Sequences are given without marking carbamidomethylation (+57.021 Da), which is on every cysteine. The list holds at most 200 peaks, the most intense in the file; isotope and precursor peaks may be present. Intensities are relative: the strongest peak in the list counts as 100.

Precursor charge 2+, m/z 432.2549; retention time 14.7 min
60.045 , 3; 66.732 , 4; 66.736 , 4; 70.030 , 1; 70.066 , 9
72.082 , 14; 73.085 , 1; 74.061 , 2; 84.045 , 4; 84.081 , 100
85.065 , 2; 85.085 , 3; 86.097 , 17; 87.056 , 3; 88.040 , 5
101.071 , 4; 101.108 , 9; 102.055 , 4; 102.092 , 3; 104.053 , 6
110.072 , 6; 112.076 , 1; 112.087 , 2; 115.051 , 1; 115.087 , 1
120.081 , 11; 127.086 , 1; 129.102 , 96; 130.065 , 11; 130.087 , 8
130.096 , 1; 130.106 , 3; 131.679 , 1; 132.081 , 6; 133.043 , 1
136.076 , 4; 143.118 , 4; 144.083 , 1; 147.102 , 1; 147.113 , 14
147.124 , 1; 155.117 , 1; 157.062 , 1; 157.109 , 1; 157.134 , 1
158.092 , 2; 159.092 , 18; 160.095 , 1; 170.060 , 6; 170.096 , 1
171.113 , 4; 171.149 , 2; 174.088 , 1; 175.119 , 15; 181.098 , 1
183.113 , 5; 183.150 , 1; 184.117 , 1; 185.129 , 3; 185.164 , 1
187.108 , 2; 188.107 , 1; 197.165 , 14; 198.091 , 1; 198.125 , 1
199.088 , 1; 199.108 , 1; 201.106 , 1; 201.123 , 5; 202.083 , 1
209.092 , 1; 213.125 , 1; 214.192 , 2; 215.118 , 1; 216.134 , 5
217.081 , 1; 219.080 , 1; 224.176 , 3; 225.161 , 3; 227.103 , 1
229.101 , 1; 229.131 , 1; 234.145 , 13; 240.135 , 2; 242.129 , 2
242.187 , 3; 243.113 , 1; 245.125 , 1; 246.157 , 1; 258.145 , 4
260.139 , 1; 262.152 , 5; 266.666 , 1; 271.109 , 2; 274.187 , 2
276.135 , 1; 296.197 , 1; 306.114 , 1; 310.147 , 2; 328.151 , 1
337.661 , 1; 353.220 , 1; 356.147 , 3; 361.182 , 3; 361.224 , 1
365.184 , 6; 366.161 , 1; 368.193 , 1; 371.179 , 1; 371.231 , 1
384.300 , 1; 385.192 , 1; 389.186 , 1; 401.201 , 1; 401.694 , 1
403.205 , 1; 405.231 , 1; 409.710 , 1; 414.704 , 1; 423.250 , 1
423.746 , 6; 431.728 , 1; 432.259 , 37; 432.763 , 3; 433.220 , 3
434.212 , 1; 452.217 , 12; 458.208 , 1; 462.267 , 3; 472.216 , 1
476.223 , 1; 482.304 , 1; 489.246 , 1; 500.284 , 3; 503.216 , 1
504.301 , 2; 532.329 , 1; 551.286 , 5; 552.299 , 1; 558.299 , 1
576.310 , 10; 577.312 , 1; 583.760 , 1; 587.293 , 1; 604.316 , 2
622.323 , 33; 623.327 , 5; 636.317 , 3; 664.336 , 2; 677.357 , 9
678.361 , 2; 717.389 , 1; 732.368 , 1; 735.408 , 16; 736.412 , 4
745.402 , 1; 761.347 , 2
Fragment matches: 147.113 y1, 234.145 y2, 365.184 y3, 452.217 y4, 551.286 y5, 622.323 y6, 735.408 y7, 242.187 b2, 129.102 y1-H2O, 130.087 y1-NH3, 216.134 y2-H2O, 604.316 y6-H2O, 224.176 b2-H2O, 225.161 b2-NH3, 296.197 b3-NH3, 101.108 a1, 214.192 a2, 423.250 precursor-H2O 2+, 240.135 internal AVS-H2O, 258.145 internal AVS, 306.114 internal SMS, 371.231 internal IAVS, 389.186 internal AVSM, 60.045 S immonium, 72.082 V immonium, 84.081 K-NH3 immonium, 86.097 L/I immonium, 104.053 M immonium, 73.085 V immonium M+1, 85.085 K-NH3 immonium M+1, 623.327 y6 M+1, 736.412 y7 M+1
Top hit: KIAVSMSK
Confidence: almost certain
Modified residues: none; Calculated monoisotopic mass: 862.4946 Da; Bond coverage: 7 of 7; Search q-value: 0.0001; From protein: prolyl oligopeptidase (MXAN_3129, Q1D7P1); Organism: Myxococcus xanthus; Observed mass: 862.495 Da; Order taken from the database: none

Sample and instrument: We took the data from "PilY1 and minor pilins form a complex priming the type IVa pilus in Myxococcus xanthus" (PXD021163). Species: Myxococcus xanthus DK 1622. For digestion, trypsin was used. Acquisition instrument: Q Exactive.